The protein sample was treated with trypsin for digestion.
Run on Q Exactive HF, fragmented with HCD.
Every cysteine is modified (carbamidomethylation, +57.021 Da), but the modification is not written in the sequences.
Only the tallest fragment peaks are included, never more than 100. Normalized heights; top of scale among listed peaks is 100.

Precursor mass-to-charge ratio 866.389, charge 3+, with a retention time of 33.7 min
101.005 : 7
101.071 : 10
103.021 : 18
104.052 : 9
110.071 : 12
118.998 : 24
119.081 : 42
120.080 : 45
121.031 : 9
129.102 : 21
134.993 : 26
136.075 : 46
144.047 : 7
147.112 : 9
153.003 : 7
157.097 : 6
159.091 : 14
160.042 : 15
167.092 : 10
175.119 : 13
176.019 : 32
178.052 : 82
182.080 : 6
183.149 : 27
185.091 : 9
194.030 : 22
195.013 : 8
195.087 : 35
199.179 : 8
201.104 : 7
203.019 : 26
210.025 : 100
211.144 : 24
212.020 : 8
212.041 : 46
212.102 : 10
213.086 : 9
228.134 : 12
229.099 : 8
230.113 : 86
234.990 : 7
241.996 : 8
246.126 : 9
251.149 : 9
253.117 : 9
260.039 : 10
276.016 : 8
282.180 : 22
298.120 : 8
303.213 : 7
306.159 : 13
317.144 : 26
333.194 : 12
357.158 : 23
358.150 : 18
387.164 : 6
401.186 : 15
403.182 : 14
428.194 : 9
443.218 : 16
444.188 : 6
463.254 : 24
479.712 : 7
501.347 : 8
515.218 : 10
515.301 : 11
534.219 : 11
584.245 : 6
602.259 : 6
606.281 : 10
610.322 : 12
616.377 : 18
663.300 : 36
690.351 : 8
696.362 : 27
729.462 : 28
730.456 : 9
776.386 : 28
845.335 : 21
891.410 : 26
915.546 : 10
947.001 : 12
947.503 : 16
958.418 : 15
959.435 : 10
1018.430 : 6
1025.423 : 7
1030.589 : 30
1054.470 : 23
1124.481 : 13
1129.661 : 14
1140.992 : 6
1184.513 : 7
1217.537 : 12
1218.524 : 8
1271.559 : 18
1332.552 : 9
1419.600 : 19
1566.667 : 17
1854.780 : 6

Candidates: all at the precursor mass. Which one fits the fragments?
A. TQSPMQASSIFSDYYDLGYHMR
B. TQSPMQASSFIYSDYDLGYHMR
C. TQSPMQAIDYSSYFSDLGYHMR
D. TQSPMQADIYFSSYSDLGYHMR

Answer: A

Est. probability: 99%
Labelled peaks: immonium Q = 101.071; immonium M = 104.052; immonium H = 110.071; immonium F = 120.080; immonium Y = 136.075; y1 = 175.119; b2-H2O = 212.102; b2-NH3 = 213.086; b2 = 230.113; y2 = 306.159; b3 = 317.144; PMQ internal = 357.158; GYH internal = 358.150; PMQA internal = 428.194; y3 = 443.218; QSPM internal = 444.188; PMQASS internal = 602.259; y4 = 606.281; y5 = 663.300; y6 = 776.386; y7 = 891.410; y17-NH3++ = 1018.430; y8 = 1054.470; y19++ = 1140.992; y20++ = 1184.513; y9 = 1217.537; y10 = 1332.552; y11 = 1419.600; y12 = 1566.667